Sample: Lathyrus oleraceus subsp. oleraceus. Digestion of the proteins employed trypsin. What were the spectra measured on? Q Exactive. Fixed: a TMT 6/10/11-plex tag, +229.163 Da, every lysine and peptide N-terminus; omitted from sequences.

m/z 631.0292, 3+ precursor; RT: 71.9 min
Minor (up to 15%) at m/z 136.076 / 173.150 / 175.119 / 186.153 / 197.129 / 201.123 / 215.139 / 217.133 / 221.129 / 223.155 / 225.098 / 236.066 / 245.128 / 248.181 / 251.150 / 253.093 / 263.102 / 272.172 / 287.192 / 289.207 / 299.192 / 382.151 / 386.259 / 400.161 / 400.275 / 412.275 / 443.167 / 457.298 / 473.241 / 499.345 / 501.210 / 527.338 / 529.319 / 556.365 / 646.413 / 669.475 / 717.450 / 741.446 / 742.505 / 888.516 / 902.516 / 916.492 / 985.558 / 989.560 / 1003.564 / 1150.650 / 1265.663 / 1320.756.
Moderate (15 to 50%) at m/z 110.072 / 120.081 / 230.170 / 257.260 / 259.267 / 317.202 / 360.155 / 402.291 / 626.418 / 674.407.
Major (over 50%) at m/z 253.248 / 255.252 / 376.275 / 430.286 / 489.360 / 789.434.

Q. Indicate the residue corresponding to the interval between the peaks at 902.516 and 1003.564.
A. Observed difference: 101.048. Matching residue: threonine (T). Residue mass: 101.048.

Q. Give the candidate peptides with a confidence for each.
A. SLPFDITFDHIK
ID confidence: confident, 99%
Next best: none found

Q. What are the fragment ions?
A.
  110.072 immonium H
  120.081 immonium F
  197.129 internal IT-H2O
  215.139 internal IT
  217.133 internal PF-CO
  223.155 internal HI-CO
  225.098 internal DH-CO
  230.170 cleaved tag
  245.128 internal PF
  251.150 internal HI
  253.093 internal DH
  263.102 internal FD
  289.207 a1
  317.202 b1
  360.155 internal PFD
  376.275 y1
  400.161 internal FDH
  402.291 a2
  412.275 b2-H2O
  430.286 b2
  473.241 internal LPFD
  489.360 y2
  499.345 a3
  501.210 internal TFDH
  527.338 b3
  626.418 y3
  646.413 a4
  674.407 b4
  741.446 y4
  789.434 b5
  888.516 y5
  902.516 b6
  985.558 b7-H2O
  989.560 y6
  1003.564 b7
  1265.663 b9

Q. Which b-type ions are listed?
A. b1, b2, b3, b4, b5, b6, b7 and b9.

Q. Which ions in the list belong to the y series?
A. y1, y2, y3, y4, y5 and y6.